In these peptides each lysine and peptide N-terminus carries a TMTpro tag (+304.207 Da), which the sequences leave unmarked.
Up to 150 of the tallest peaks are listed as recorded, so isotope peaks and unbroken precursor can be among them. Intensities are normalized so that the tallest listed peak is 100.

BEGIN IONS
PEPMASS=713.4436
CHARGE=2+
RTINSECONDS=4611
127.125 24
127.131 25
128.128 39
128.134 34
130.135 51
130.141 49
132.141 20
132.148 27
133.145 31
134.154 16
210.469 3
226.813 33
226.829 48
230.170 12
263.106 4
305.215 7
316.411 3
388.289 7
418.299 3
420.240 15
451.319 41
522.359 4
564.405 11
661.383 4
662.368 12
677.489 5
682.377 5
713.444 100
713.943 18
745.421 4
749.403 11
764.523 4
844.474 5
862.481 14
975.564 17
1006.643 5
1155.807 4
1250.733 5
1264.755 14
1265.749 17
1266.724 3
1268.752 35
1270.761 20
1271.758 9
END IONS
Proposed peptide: DLESLIK
Assignment confidence: tentative
Other candidates: DLESILK - tentative
The sequence fits with Ile and with Leu.
Measured neutral mass: 1424.873 Da
Annotation under the best match: 127.125 reporter, 127.131 reporter, 128.128 reporter, 128.134 reporter, 130.135 reporter, 130.141 reporter, 132.141 reporter, 132.148 reporter, 133.145 reporter, 134.154 reporter, 305.215 cleaved tag, 420.240 b(1), 451.319 y(1), 564.405 y(2), 662.368 b(3), 677.489 y(3), 713.444 parent^2, 713.943 parent^2 iso1, 749.403 b(4), 764.523 y(4), 844.474 b(5)-H2O, 862.481 b(5), 975.564 b(6), 1006.643 y(6)

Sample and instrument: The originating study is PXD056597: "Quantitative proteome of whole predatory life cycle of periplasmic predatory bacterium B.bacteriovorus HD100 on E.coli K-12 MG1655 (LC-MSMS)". Sample from Bdellovibrio bacteriovorus HD100. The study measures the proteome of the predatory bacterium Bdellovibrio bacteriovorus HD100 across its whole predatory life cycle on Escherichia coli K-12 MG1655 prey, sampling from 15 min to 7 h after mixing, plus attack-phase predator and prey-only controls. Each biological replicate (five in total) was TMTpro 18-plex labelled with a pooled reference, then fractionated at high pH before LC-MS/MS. Conditions of this sample: strain: HD100 and K-12 MG1655; material: cell pellet; genotype: wild type; medium: Ca/HEPES buffer. The protein sample was treated with trypsin for digestion. Tandem mass spectra were obtained on Orbitrap Fusion Lumos.